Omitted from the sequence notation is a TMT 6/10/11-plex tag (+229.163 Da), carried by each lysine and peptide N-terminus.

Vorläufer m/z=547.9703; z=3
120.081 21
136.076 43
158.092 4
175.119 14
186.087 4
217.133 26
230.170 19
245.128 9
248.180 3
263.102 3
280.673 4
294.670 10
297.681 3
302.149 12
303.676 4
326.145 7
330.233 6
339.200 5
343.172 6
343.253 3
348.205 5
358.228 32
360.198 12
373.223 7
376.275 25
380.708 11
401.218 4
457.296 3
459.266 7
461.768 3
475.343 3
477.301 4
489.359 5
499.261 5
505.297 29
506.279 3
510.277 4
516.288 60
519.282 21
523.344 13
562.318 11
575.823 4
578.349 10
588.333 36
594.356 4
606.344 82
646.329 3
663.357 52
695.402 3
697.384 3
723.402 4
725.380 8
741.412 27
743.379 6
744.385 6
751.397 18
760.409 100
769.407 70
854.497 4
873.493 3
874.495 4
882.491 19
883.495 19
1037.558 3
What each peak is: y1 +R = 175.119; y3 +GQ = 360.198; y4 +V = 459.266; y5 +G = 516.288; y6 +F = 663.357; y7 +P = 760.409; y7++ = 380.708; y8 +L = 873.493; b1 +Q = 358.228; b2 +F = 505.297; b3 +T = 606.344; b4 +Y = 769.407; b5 +L = 882.491; y1-NH3 = 158.092; y3-NH3 = 343.172; y5-NH3 = 499.261; y6-NH3 = 646.329; y7-NH3 = 743.379; b3-H2O = 588.333; b4-H2O = 751.397; a1 = 330.233; a2 = 477.301; a3 = 578.349; a4 = 741.412; a5 = 854.497; int(GQ) = 186.087; int(PF-CO) = 217.133; int(PF) = 245.128; int(PFG) = 302.149; int(PFGV) = 401.218; imm(F) = 120.081; imm(Y) = 136.076; cleaved tag = 230.170; y8 13C = 874.495; b5 13C = 883.495
Match: QFTYLPFGVGQR
Match probability: 99%
Other contenders: none
Modifications: only the fixed ones
Observed mass: 1640.889 Da
Order not fixed by the main ion series: G10-Q11

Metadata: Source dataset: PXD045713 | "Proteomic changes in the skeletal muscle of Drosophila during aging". Biological source: Drosophila melanogaster. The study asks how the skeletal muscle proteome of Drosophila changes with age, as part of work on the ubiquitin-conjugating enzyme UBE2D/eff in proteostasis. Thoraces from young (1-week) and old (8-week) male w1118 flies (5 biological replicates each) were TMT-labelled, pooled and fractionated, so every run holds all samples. The sample: run type: fraction series; strain: w1118; material: thorax (skeletal muscle), male; mixed conditions: age 1 week and 8 weeks; fraction: 12. The digestion used trypsin. Tandem mass spectra were obtained on Orbitrap Fusion by means of HCD fragmentation.